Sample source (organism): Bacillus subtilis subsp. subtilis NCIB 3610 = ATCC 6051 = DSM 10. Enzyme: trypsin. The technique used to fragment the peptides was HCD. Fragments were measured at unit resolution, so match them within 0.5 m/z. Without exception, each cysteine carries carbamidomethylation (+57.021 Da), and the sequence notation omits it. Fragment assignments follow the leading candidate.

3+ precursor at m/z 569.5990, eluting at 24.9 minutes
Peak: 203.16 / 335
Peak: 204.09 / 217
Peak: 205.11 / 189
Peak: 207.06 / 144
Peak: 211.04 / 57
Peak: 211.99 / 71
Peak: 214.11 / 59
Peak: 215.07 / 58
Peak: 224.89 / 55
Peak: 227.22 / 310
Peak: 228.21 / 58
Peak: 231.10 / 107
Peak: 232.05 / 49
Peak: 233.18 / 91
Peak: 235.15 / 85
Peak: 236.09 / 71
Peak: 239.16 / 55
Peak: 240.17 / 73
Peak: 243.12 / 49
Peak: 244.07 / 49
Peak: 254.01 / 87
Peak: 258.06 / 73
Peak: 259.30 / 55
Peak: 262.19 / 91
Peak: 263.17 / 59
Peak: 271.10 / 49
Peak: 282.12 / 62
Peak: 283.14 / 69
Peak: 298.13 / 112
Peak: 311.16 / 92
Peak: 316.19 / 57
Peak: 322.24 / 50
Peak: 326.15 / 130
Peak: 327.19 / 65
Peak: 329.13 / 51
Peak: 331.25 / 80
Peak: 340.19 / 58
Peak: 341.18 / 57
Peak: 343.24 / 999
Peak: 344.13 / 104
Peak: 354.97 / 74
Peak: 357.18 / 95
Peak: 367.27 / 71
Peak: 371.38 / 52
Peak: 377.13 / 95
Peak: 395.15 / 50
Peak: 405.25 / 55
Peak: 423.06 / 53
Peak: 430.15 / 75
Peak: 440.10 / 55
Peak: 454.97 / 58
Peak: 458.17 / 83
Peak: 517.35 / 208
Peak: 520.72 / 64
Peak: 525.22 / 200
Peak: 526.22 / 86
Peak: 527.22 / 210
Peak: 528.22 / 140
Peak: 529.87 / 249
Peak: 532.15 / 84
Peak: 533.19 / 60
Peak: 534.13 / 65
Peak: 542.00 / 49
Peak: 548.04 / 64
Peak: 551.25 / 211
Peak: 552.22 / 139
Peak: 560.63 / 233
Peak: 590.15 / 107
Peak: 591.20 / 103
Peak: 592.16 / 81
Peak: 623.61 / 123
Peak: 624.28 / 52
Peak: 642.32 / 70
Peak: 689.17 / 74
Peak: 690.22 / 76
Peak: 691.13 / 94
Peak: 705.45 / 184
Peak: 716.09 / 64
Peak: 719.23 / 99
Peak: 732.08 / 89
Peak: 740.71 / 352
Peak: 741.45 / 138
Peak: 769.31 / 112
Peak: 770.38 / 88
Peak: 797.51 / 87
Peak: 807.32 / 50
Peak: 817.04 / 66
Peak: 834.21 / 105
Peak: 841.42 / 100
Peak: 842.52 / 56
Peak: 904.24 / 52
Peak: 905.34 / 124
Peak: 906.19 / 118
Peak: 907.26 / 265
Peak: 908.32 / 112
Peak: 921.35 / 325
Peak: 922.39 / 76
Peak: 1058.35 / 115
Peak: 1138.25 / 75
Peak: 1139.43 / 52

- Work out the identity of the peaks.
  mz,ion
343.24,y3
458.17,y4
719.23,y6
834.21,y7
921.35,y8
1058.35,y9
529.87,y9(2+)
705.45,y12(2+)
740.71,y13(2+)
797.51,y14(2+)
532.15,y14(3+)
227.22,b2
298.13,b3
326.15,y3-17
922.39,y8 13C

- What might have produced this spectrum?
  - LLAYSTHSDCTDPAR (near certain)

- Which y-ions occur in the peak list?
  y3, y4, y6, y7, y8, y9, y12, y13 and y14.

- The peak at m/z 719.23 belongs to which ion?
  The peak at m/z 719.23 is assigned to y6, which represents the last 6 residues (CTDPAR), charge 1+.

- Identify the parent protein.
  DNA-binding transcriptional activator AdeR (adeR, P71073), residues 52 to 66.

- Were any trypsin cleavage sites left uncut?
  Zero.